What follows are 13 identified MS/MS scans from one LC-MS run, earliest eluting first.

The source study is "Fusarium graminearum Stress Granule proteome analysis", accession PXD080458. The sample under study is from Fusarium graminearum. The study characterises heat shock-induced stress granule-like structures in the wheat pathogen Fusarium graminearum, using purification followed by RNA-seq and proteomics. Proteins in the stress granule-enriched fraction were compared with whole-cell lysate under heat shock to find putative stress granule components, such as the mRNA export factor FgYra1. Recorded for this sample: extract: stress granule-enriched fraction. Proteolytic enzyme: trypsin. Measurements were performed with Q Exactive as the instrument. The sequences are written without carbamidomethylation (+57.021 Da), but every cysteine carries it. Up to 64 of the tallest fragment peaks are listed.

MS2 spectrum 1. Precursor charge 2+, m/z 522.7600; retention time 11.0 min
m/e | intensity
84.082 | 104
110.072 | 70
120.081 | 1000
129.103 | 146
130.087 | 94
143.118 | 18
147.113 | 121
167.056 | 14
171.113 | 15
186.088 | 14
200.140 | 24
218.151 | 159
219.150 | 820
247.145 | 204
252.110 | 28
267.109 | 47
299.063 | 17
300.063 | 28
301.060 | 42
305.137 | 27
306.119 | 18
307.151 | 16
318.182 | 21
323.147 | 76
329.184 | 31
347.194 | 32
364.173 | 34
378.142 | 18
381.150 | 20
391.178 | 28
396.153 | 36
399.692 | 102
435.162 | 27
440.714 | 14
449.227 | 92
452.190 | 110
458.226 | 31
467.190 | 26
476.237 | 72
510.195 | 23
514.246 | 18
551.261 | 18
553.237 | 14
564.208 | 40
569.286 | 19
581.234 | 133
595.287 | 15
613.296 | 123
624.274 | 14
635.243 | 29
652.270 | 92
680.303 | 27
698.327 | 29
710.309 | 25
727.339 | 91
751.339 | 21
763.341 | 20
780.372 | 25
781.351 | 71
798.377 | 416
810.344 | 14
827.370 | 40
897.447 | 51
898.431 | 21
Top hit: FVANHEEAK
Certainty: 0.99
Modified residues: none
Matched intensity: 88%
Organism: Gibberella zeae
Measured neutral mass: 1043.505 Da
Peaks accounted for: 147.113 (y1) | 218.151 (y2) | 347.194 (y3) | 476.237 (y4) | 613.296 (y5) | 307.151 (y5++) | 727.339 (y6) | 364.173 (y6++) | 798.377 (y7) | 399.692 (y7++) | 897.447 (y8) | 449.227 (y8++) | 247.145 (b2) | 318.182 (b3) | 569.286 (b5) | 698.327 (b6) | 827.370 (b7) | 129.103 (y1-H2O) | 130.087 (y1-NH3) | 200.140 (y2-H2O) | 329.184 (y3-H2O) | 458.226 (y4-H2O) | 595.287 (y5-H2O) | 710.309 (y6-NH3) | 780.372 (y7-H2O) | 781.351 (y7-NH3) | 391.178 (y7-NH3++) | 440.714 (y8-NH3++) | 810.344 (b7-NH3) | 219.150 (a2) | 514.246 (prec-NH3++) | 143.118 (internal VA-CO) | 171.113 (internal VA) | 186.088 (internal AN) | 252.110 (internal NH) | 267.109 (internal HE) | 323.147 (internal ANH) | 378.142 (internal HEE-H2O) | 381.150 (internal NHE) | 396.153 (internal HEE) | 452.190 (internal ANHE) | 467.190 (internal HEEA) | 510.195 (internal NHEE) | 84.082 (immonium K-NH3) | 110.072 (immonium H) | 120.081 (immonium F)

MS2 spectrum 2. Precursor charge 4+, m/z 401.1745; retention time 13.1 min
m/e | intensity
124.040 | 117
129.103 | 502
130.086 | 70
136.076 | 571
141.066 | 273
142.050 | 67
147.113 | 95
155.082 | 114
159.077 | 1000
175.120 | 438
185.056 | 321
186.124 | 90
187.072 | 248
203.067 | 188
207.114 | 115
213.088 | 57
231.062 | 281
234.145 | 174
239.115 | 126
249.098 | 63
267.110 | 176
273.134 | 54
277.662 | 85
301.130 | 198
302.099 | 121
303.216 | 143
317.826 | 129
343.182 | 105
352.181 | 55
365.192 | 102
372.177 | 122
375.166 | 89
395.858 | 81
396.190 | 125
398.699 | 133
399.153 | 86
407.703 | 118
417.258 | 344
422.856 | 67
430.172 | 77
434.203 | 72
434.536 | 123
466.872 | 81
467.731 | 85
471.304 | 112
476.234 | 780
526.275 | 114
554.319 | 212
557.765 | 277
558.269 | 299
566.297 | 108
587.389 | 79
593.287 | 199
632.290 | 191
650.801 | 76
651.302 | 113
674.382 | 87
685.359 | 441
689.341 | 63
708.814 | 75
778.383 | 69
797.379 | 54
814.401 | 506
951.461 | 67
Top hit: DADDAYHEMHNKR
Certainty: 0.99
Modified residues: none
Matched intensity: 68%
Organism: Gibberella zeae
Measured neutral mass: 1600.669 Da
Peaks accounted for: 175.120 (y1) | 303.216 (y2) | 417.258 (y3) | 554.319 (y4) | 277.662 (y4++) | 685.359 (y5) | 343.182 (y5++) | 814.401 (y6) | 407.703 (y6++) | 951.461 (y7) | 476.234 (y7++) | 317.826 (y7+++) | 557.765 (y8++) | 372.177 (y8+++) | 593.287 (y9++) | 395.858 (y9+++) | 650.801 (y10++) | 434.203 (y10+++) | 187.072 (b2) | 302.099 (b3) | 797.379 (y6-NH3) | 398.699 (y6-H2O++) | 159.077 (a2) | 203.067 (internal DD-CO) | 231.062 (internal DD) | 239.115 (internal HE-CO) | 249.098 (internal HE-H2O) | 267.110 (internal HE) | 273.134 (internal YH-CO) | 301.130 (internal YH) | 430.172 (internal YHE) | 136.076 (immonium Y) | 558.269 (y8++ isotope) | 651.302 (y10++ isotope)

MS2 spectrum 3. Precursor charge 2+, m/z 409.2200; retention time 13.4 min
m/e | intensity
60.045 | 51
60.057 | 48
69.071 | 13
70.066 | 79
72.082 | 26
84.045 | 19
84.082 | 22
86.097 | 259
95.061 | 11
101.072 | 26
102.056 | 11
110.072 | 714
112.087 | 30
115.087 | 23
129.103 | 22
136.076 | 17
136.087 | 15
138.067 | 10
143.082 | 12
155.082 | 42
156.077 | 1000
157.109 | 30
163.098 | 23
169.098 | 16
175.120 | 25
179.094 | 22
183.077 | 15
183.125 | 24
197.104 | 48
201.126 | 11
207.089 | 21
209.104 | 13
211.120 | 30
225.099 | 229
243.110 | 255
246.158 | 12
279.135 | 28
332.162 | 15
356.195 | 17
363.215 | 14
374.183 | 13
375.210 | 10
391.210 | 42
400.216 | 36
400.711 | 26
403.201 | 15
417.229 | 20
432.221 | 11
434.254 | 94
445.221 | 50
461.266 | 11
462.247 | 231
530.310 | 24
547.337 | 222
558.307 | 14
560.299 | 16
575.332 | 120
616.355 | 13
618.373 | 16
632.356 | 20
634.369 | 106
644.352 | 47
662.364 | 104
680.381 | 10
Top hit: RAYAISH
Certainty: 0.98
Modified residues: none
Matched intensity: 82%
Organism: Gibberella zeae
Measured neutral mass: 816.425 Da
Peaks accounted for: 156.077 (y1) | 243.110 (y2) | 356.195 (y3) | 391.210 (b3) | 462.247 (b4) | 575.332 (b5) | 662.364 (b6) | 138.067 (y1-H2O) | 225.099 (y2-H2O) | 211.120 (b2-NH3) | 374.183 (b3-NH3) | 445.221 (b4-NH3) | 558.307 (b5-NH3) | 644.352 (b6-H2O) | 363.215 (a3) | 434.254 (a4) | 547.337 (a5) | 634.369 (a6) | 400.216 (prec-H2O++) | 400.711 (prec-NH3++) | 201.126 (internal IS) | 60.045 (immonium S) | 86.097 (immonium L/I) | 110.072 (immonium H) | 112.087 (immonium R-NH3) | 136.076 (immonium Y)

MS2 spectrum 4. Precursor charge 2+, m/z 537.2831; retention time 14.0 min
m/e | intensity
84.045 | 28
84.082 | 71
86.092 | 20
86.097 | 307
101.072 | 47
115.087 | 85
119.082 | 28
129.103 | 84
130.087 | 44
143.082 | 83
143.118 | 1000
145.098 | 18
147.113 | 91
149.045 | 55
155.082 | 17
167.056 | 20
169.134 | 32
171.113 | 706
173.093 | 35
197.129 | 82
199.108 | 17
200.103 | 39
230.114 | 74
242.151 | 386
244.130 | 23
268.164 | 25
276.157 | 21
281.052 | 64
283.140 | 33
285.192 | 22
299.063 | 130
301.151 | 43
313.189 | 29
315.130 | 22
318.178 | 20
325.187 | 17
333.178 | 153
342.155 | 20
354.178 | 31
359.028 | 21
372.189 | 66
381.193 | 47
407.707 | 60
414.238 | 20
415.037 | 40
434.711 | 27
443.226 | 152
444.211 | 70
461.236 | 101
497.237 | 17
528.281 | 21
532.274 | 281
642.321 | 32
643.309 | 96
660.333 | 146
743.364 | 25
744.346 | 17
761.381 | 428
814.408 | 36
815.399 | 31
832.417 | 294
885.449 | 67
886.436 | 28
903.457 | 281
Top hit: GLAATQAQGEK
Certainty: 0.99
Modified residues: none
Matched intensity: 89%
Organism: Gibberella zeae
Measured neutral mass: 1072.552 Da
Peaks accounted for: 147.113 (y1) | 276.157 (y2) | 333.178 (y3) | 461.236 (y4) | 532.274 (y5) | 660.333 (y6) | 761.381 (y7) | 381.193 (y7++) | 832.417 (y8) | 903.457 (y9) | 171.113 (b2) | 242.151 (b3) | 313.189 (b4) | 414.238 (b5) | 129.103 (y1-H2O) | 130.087 (y1-NH3) | 443.226 (y4-H2O) | 444.211 (y4-NH3) | 642.321 (y6-H2O) | 643.309 (y6-NH3) | 743.364 (y7-H2O) | 372.189 (y7-H2O++) | 814.408 (y8-H2O) | 815.399 (y8-NH3) | 407.707 (y8-H2O++) | 885.449 (y9-H2O) | 886.436 (y9-NH3) | 143.118 (a2) | 285.192 (a4) | 528.281 (prec-H2O++) | 115.087 (internal AA-CO) | 143.082 (internal AA) | 145.098 (internal AT-CO) | 155.082 (internal AT-H2O) | 173.093 (internal AT) | 200.103 (internal QA) | 230.114 (internal TQ) | 244.130 (internal AAT) | 283.140 (internal ATQ-H2O) | 301.151 (internal ATQ) | 315.130 (internal QGE) | 84.045 (immonium E-H2O) | 84.082 (immonium K-NH3) | 86.097 (immonium L/I) | 101.072 (immonium Q)

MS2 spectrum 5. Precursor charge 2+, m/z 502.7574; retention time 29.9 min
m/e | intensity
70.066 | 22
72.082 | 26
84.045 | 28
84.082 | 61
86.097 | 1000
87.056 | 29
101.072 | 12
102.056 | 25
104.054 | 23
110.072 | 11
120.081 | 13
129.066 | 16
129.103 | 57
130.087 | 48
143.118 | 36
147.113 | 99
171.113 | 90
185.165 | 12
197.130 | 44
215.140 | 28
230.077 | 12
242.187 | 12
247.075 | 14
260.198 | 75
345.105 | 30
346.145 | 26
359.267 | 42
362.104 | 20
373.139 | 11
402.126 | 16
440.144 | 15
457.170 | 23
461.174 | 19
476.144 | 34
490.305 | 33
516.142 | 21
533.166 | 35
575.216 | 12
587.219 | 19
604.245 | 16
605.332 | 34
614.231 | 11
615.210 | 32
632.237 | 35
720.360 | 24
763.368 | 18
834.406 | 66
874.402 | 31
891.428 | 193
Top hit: IGNDDMVIK
Certainty: 0.99
Modified residues: none
Matched intensity: 82%
Organism: Gibberella zeae
Measured neutral mass: 1003.500 Da
Peaks accounted for: 147.113 (y1) | 260.198 (y2) | 359.267 (y3) | 490.305 (y4) | 605.332 (y5) | 720.360 (y6) | 834.406 (y7) | 891.428 (y8) | 171.113 (b2) | 129.103 (y1-H2O) | 130.087 (y1-NH3) | 242.187 (y2-H2O) | 874.402 (y8-NH3) | 143.118 (a2) | 230.077 (internal ND) | 247.075 (internal DM) | 345.105 (internal NDD) | 346.145 (internal DMV) | 362.104 (internal DDM) | 402.126 (internal GNDD) | 461.174 (internal DDMV) | 476.144 (internal NDDM) | 72.082 (immonium V) | 84.082 (immonium K-NH3) | 86.097 (immonium L/I) | 87.056 (immonium N) | 104.054 (immonium M)

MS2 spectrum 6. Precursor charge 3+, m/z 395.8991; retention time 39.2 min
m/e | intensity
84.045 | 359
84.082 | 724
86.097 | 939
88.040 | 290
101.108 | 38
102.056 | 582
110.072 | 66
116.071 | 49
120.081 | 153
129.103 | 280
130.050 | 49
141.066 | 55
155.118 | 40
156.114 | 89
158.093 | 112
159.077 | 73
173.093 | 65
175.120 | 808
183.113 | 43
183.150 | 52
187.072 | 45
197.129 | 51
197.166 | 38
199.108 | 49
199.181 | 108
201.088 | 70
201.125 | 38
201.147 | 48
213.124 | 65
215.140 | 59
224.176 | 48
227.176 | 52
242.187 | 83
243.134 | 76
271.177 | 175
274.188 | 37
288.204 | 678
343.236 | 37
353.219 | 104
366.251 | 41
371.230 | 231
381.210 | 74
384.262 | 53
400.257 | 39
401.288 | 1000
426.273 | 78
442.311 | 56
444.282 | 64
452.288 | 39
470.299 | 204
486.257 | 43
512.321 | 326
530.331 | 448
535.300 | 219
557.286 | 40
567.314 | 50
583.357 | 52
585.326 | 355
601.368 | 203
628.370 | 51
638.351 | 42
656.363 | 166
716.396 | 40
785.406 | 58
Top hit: KLEVDAELLR
Certainty: 0.99
Modified residues: none
Matched intensity: 83%
Organism: Gibberella zeae
Measured neutral mass: 1184.675 Da
Peaks accounted for: 175.120 (y1) | 288.204 (y2) | 401.288 (y3) | 201.147 (y3++) | 530.331 (y4) | 601.368 (y5) | 716.396 (y6) | 242.187 (b2) | 371.230 (b3) | 470.299 (b4) | 585.326 (b5) | 656.363 (b6) | 785.406 (b7) | 158.093 (y1-NH3) | 271.177 (y2-NH3) | 384.262 (y3-NH3) | 512.321 (y4-H2O) | 583.357 (y5-H2O) | 224.176 (b2-H2O) | 353.219 (b3-H2O) | 452.288 (b4-H2O) | 567.314 (b5-H2O) | 638.351 (b6-H2O) | 101.108 (a1) | 343.236 (a3) | 628.370 (a6) | 159.077 (internal DA-CO) | 173.093 (internal AE-CO) | 187.072 (internal DA) | 199.181 (internal LL-CO) | 201.088 (internal AE) | 215.140 (internal LE-CO) | 227.176 (internal LL) | 243.134 (internal LE) | 84.045 (immonium E-H2O) | 84.082 (immonium K-NH3) | 86.097 (immonium L/I) | 88.040 (immonium D) | 102.056 (immonium E)

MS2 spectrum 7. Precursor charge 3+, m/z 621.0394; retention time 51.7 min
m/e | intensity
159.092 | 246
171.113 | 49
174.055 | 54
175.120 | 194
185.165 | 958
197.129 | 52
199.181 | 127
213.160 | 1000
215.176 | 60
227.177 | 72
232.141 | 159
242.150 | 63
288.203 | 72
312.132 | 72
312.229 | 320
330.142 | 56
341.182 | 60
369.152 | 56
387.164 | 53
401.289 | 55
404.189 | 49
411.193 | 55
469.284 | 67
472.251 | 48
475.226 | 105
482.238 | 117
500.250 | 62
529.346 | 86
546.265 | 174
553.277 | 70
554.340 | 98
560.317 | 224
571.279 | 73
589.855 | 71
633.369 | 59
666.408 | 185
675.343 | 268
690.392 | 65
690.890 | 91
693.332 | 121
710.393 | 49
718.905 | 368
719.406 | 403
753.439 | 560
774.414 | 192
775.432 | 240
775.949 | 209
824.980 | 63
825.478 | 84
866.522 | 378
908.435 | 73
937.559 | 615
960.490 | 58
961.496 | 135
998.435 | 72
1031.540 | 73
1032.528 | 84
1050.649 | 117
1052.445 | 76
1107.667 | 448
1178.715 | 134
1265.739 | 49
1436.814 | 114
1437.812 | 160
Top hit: IVVIGGGSAGLAISHQLLR
Certainty: 0.99
Modified residues: none
Matched intensity: 67%
Measured neutral mass: 1860.096 Da
Peaks accounted for: 175.120 (y1) | 288.203 (y2) | 401.289 (y3) | 529.346 (y4) | 666.408 (y5) | 753.439 (y6) | 866.522 (y7) | 937.559 (y8) | 469.284 (y8++) | 1050.649 (y9) | 1107.667 (y10) | 554.340 (y10++) | 1178.715 (y11) | 589.855 (y11++) | 1265.739 (y12) | 633.369 (y12++) | 690.392 (y14++) | 1436.814 (y15) | 718.905 (y15++) | 824.980 (y17++) | 213.160 (b2) | 312.229 (b3) | 710.393 (y15-NH3++) | 185.165 (a2) | 171.113 (internal IG) | 199.181 (internal LL-CO) | 227.177 (internal LL) | 690.890 (y14++ isotope) | 719.406 (y15++ isotope) | 825.478 (y17++ isotope) | 1437.812 (y15 isotope)
Probably co-isolated: QIADAVTQAWVDGQSLR [z=3] - 242.150 (b2) | 560.317 (y5) | 675.343 (y6) | 774.414 (y7) | 960.490 (y8)

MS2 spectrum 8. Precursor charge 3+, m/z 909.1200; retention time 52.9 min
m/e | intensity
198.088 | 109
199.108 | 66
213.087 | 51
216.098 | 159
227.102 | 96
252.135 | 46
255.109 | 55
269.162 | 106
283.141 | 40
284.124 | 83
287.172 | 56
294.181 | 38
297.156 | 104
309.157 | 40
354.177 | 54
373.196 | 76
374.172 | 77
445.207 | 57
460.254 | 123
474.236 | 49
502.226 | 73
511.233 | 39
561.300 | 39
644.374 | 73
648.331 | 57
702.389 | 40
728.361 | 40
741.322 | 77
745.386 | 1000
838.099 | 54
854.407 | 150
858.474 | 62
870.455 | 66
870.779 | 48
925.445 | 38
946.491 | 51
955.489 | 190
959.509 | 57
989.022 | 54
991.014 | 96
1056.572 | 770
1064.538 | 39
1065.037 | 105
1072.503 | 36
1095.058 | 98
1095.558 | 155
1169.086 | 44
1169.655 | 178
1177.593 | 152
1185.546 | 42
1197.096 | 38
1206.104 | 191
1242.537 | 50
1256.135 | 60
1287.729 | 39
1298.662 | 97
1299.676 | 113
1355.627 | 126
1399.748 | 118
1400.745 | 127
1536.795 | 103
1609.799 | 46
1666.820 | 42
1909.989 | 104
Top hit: GASVGPEFAPEFHTELPTIPSTPSTR
Certainty: 0.99
Modified residues: none
Matched intensity: 69%
Organism: Gibberella zeae
Measured neutral mass: 2724.338 Da
Peaks accounted for: 460.254 (y4) | 561.300 (y5) | 648.331 (y6) | 745.386 (y7) | 373.196 (y7++) | 858.474 (y8) | 959.509 (y9) | 1056.572 (y10) | 1169.655 (y11) | 1399.748 (y13) | 1536.795 (y14) | 1909.989 (y17) | 955.489 (y17++) | 991.014 (y18++) | 1064.538 (y19++) | 1177.593 (y21++) | 1206.104 (y22++) | 216.098 (b3) | 728.361 (y7-NH3) | 946.491 (y17-H2O++) | 1169.086 (y21-NH3++) | 1197.096 (y22-H2O++) | 198.088 (b3-H2O) | 297.156 (b4-H2O) | 354.177 (b5-H2O) | 925.445 (b18-H2O++) | 199.108 (internal PT) | 227.102 (internal PE) | 284.124 (internal GPE) | 374.172 (internal PEF) | 445.207 (internal PEFA) | 511.233 (internal PEFH) | 741.322 (internal PEFHTE) | 1400.745 (y13 isotope)

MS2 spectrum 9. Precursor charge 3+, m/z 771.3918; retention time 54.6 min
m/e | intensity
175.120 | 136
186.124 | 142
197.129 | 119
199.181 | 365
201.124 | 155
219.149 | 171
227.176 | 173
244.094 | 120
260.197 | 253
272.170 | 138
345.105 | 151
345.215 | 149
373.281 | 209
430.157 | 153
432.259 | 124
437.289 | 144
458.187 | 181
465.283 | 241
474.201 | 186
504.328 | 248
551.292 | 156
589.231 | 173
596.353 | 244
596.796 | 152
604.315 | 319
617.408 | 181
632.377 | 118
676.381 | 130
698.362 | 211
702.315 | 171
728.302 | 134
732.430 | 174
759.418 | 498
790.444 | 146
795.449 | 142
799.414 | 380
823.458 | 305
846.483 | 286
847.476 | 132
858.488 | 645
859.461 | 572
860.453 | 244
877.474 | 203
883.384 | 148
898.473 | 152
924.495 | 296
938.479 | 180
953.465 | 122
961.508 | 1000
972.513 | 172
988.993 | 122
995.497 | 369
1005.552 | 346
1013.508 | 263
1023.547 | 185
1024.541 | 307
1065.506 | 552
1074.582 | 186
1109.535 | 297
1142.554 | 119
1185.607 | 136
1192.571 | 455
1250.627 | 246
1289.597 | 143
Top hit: KPTQSPEGVVFEDVTFTQFR
Certainty: 0.90
Modified residues: none
Matched intensity: 18%
Measured neutral mass: 2311.154 Da
Peaks accounted for: 175.120 (y1) | 551.292 (y4) | 698.362 (y5) | 799.414 (y6) | 898.473 (y7) | 1013.508 (y8) | 1142.554 (y9) | 1289.597 (y10) | 924.495 (b9) | 1023.547 (b10) | 995.497 (y8-H2O) | 1005.552 (b10-H2O)

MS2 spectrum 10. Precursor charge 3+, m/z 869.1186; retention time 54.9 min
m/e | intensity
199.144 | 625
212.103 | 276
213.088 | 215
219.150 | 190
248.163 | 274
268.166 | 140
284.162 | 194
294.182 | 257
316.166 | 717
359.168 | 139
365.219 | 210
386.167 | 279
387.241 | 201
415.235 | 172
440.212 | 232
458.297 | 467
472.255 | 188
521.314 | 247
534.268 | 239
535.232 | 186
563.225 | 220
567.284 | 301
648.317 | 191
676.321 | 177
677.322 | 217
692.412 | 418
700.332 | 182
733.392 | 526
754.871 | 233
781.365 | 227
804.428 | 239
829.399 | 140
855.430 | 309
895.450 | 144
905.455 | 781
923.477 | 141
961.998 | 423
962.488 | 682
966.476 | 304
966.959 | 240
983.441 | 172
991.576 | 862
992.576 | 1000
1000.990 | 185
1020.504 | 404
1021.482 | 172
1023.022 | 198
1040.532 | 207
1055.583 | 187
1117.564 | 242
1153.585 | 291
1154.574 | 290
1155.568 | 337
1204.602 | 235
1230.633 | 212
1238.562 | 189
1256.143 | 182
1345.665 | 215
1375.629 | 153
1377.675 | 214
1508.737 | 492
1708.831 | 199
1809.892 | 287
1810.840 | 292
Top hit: VVVDNGVITSIYDIENDREVVEK
Certainty: 0.90
Modified residues: none
Matched intensity: 24%
Organism: Gibberella zeae
Measured neutral mass: 2604.334 Da
Peaks accounted for: 1117.564 (y9) | 1230.633 (y10) | 1345.665 (y11) | 1508.737 (y12) | 754.871 (y12++) | 1708.831 (y14) | 1809.892 (y15) | 905.455 (y15++) | 961.998 (y16++) | 1154.574 (y20++) | 199.144 (b2) | 567.284 (b6-NH3) | 386.167 (internal VDNG)

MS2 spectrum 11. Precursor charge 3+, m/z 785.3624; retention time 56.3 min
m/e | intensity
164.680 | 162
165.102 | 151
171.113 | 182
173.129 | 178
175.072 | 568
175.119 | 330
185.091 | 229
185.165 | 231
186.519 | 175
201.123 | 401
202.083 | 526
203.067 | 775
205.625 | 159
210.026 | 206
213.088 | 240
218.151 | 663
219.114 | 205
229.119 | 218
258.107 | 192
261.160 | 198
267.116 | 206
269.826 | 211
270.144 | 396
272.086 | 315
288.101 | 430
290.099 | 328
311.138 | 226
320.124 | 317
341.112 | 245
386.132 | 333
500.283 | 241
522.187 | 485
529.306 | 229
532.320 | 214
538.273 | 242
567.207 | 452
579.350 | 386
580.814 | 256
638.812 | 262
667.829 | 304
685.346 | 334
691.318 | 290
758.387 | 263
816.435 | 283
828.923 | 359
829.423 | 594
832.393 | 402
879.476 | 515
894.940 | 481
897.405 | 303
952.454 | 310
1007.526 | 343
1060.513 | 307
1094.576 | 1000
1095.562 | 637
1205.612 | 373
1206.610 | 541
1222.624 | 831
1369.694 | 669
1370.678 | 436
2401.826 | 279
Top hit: SDSNYMSSLFQSQYHTFLAK
Certainty: 0.99
Modified residues: none
Matched intensity: 45%
Measured neutral mass: 2353.065 Da
Peaks accounted for: 218.151 (y2) | 579.350 (y5) | 879.476 (y7) | 1007.526 (y8) | 1094.576 (y9) | 1222.624 (y10) | 1369.694 (y11) | 685.346 (y11++) | 828.923 (y14++) | 203.067 (b2) | 290.099 (b3) | 567.207 (b5) | 201.123 (y2-NH3) | 1205.612 (y10-NH3) | 272.086 (b3-H2O) | 386.132 (b4-H2O) | 175.072 (a2) | 829.423 (y14++ isotope) | 1206.610 (y10-NH3 isotope)

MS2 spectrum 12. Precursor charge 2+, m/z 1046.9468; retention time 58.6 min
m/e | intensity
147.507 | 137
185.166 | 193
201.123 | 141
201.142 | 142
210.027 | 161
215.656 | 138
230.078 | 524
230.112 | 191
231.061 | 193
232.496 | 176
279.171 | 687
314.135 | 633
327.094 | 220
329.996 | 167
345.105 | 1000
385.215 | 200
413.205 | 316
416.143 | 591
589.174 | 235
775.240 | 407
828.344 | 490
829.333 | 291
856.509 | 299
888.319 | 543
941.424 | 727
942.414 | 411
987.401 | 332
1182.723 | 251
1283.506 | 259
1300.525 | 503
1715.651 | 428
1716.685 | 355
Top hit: NDDAPTDVLGENDDEDVIF
Certainty: 0.90
Modified residues: none
Matched intensity: 51%
Organism: Gibberella zeae
Measured neutral mass: 2091.879 Da
Peaks accounted for: 279.171 (y2) | 230.078 (b2) | 345.105 (b3) | 416.143 (b4) | 828.344 (b8) | 941.424 (b9) | 1715.651 (b16) | 327.094 (b3-H2O) | 231.061 (internal DD) | 314.135 (internal PTD) | 413.205 (internal PTDV)

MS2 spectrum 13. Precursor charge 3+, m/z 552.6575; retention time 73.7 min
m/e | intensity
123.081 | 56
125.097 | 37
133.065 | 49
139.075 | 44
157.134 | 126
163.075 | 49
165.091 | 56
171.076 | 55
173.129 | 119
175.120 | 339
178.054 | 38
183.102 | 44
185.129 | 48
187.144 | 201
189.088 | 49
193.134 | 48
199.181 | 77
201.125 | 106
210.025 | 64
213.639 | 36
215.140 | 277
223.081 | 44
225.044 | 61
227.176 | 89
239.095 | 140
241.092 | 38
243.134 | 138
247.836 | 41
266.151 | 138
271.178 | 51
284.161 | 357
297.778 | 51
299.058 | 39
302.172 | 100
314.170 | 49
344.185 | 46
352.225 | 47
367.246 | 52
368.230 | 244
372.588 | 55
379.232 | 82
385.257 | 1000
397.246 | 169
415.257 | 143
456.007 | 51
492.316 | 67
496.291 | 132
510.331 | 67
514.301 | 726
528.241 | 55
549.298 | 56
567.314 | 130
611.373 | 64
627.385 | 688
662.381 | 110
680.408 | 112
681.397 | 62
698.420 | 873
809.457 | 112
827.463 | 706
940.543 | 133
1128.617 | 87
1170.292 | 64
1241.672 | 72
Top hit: LSTLLSTLEALEPLR
Certainty: 0.99
Modified residues: none
Matched intensity: 80%
Organism: Gibberella zeae
Measured neutral mass: 1654.951 Da
Peaks accounted for: 175.120 (y1) | 385.257 (y3) | 193.134 (y3++) | 514.301 (y4) | 627.385 (y5) | 698.420 (y6) | 827.463 (y7) | 940.543 (y8) | 1128.617 (y10) | 201.125 (b2) | 302.172 (b3) | 415.257 (b4) | 271.178 (y2-NH3) | 367.246 (y3-H2O) | 368.230 (y3-NH3) | 496.291 (y4-H2O) | 680.408 (y6-H2O) | 681.397 (y6-NH3) | 809.457 (y7-H2O) | 284.161 (b3-H2O) | 397.246 (b4-H2O) | 510.331 (b5-H2O) | 173.129 (a2) | 157.134 (internal AL-CO) | 171.076 (internal ST-H2O) | 185.129 (internal AL) | 187.144 (internal TL-CO) | 189.088 (internal ST) | 199.181 (internal LL-CO) | 215.140 (internal TL) | 227.176 (internal LL) | 243.134 (internal LE) | 314.170 (internal LEA) | 344.185 (internal TLE)